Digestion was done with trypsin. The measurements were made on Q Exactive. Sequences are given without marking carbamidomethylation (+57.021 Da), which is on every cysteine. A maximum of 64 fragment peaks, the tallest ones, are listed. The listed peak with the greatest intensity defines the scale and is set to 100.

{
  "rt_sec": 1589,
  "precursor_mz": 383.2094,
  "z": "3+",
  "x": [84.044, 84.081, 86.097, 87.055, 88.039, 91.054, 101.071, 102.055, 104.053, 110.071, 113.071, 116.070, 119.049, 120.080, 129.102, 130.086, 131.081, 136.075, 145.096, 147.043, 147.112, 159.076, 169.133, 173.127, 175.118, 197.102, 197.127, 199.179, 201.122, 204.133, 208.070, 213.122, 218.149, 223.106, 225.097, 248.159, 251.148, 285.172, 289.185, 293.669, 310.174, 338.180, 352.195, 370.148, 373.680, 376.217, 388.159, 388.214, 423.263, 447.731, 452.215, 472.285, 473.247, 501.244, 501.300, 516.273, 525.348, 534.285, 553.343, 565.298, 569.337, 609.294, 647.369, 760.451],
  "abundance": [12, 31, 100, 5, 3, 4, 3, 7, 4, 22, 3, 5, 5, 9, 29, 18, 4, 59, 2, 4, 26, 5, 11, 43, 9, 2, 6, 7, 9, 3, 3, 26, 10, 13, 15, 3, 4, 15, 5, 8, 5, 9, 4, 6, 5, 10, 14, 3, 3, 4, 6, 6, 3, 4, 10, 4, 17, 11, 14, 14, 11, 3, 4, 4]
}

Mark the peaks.
* 147.112 = y_1
* 218.149 = y_2
* 289.185 = y_3
* 145.096 = y_3++
* 376.217 = y_4
* 534.285 = y_6
* 647.369 = y_7
* 760.451 = y_8
* 388.159 = b_3
* 501.244 = b_4
* 129.102 = y_1-H2O
* 130.086 = y_1-NH3
* 201.122 = y_2-NH3
* 516.273 = y_6-H2O
* 370.148 = b_3-H2O
* 223.106 = a_2
* 473.247 = a_4
* 131.081 = internal-GT-CO
* 159.076 = internal-GT
* 197.102 = internal-SH-CO
* 225.097 = internal-SH
* 251.148 = internal-HL
* 338.180 = internal-SHL
* 84.081 = immonium K-NH3
* 86.097 = immonium L/I
* 110.071 = immonium H
* 136.075 = immonium Y

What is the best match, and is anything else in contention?
YSHLIGTSAAK
Confidence: very strong
Competing matches: n/a

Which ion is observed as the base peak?
Ion immonium L/I is the peak at m/z 86.097: the immonium ion of leucine or isoleucine.